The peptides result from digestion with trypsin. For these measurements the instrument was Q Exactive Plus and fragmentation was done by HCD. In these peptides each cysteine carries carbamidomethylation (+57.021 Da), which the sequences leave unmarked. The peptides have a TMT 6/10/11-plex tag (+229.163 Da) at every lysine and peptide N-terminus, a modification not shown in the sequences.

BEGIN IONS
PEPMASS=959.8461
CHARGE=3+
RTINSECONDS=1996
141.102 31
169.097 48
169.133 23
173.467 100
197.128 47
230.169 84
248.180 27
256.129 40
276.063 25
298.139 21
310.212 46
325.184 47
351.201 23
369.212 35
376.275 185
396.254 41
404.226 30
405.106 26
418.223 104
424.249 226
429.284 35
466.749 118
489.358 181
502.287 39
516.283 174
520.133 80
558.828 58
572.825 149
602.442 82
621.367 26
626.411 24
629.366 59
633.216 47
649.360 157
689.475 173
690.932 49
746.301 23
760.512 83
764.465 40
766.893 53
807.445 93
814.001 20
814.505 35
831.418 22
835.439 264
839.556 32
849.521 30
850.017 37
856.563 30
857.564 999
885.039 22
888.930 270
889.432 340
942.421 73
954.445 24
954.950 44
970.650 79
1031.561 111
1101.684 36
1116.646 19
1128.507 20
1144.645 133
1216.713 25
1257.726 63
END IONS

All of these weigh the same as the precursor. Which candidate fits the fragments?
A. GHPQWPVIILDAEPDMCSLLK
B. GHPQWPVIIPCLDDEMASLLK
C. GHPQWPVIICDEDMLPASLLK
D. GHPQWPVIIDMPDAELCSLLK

Answer: C

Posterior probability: 99%
Ions assigned:
* 141.10 = int. PA-CO
* 169.10 = int. PA
* 169.13 = int. PV-CO
* 197.13 = int. PV
* 230.17 = intact tag
* 256.13 = int. PAS
* 276.06 = int. CD
* 310.21 = int. PVI
* 325.18 = b4++
* 369.21 = int. LPAS
* 376.28 = y1
* 396.25 = a2
* 405.11 = int. CDE
* 418.22 = b5++
* 424.25 = b2
* 429.28 = y6++
* 466.75 = b6++
* 489.36 = y2
* 516.28 = b7++
* 520.13 = int. CDED
* 572.83 = b8++
* 602.44 = y3
* 621.37 = a4
* 629.37 = b9++
* 649.36 = b4
* 689.48 = y4
* 760.51 = y5
* 766.89 = b11++
* 807.45 = a5
* 831.42 = b12++
* 835.44 = b5
* 839.56 = y6-H2O
* 857.56 = y6
* 888.93 = b13++
* 889.43 = b13++ isotope
* 954.45 = b14++
* 954.95 = b14++ isotope
* 970.65 = y7
* 1031.56 = b7
* 1101.68 = y8
* 1116.65 = a8
* 1144.65 = b8
* 1216.71 = y9
* 1257.73 = b9